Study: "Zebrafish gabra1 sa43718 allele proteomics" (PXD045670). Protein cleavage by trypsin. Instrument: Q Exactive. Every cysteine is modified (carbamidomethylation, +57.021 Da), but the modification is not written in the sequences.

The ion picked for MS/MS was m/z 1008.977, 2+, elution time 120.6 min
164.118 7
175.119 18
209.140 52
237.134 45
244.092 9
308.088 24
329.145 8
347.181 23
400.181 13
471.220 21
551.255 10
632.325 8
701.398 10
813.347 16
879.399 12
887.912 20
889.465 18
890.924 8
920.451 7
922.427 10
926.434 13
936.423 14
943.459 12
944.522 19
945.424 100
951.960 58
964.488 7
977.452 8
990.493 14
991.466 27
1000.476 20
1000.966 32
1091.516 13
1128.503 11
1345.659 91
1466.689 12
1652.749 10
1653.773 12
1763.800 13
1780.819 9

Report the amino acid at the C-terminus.
Lysine (K)

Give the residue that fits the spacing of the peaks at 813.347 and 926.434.
The spacing comes out at 113.087. That corresponds to leucine or isoleucine (L/I), residue mass 113.084.

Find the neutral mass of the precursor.
The neutral mass is 2015.939 Da, from (m/z − 1.00728) × 2.

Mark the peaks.
632.325 y5; 889.465 y7 +KE; 1091.516 y9 +SD; 1466.689 y12 +FDI; 1652.749 y14 +GE; 1780.819 y15 +Q; 890.924 y15^2; 237.134 b2 +HV; 551.255 b5 +QGE; 813.347 b7 +FD; 926.434 b8 +I; 1128.503 b10 +SD; 879.399 b15^2; 1763.800 y15-17; 347.181 b3-18; 209.140 a2; 1000.476 p-17^2

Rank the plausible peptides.
HVQGEFDISDKEDQEIK
Reliability: 99%
Lower-ranked matches: none in contention

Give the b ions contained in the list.
b2, b5, b7, b8, b10 and b15.